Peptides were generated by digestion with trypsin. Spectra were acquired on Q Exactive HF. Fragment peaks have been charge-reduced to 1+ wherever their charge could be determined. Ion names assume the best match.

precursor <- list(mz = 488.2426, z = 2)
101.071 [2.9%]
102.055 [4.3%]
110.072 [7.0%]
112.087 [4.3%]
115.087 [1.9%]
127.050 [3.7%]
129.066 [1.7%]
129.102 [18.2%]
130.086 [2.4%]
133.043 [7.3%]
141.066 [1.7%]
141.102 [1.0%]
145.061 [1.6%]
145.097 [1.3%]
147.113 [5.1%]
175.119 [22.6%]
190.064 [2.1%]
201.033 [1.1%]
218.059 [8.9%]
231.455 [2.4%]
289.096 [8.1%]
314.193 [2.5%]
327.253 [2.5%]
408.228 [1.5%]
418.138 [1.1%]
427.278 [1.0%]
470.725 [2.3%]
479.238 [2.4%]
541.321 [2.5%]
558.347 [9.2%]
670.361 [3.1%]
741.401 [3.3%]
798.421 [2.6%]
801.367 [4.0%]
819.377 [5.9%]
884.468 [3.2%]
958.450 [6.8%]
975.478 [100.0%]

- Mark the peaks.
  175.119 is y1 +R, 558.347 is y4 +NIR, 408.228 is y7^2+ +GAE, 218.059 is b2 +C(+57.02)G, 289.096 is b3 +A, 418.138 is b4 +E, 801.367 is b7 +NIR, 314.193 is y2-17, 427.278 is y3-17, 541.321 is y4-17, 670.361 is y5-17, 741.401 is y6-17, 798.421 is y7-17, 133.043 is a1, 190.064 is a2, 479.238 is p-18^2+, 975.478 is p, 102.055 is imm E, 112.087 is imm R-17

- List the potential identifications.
  #1 C(+57.02)GAENIRR, probability 0.99

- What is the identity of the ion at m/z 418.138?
  The peak at m/z 418.138 comes from b4, that is, the first 4 residues (CGAE), charge 1+.

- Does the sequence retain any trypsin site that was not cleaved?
  missed=1; after R7.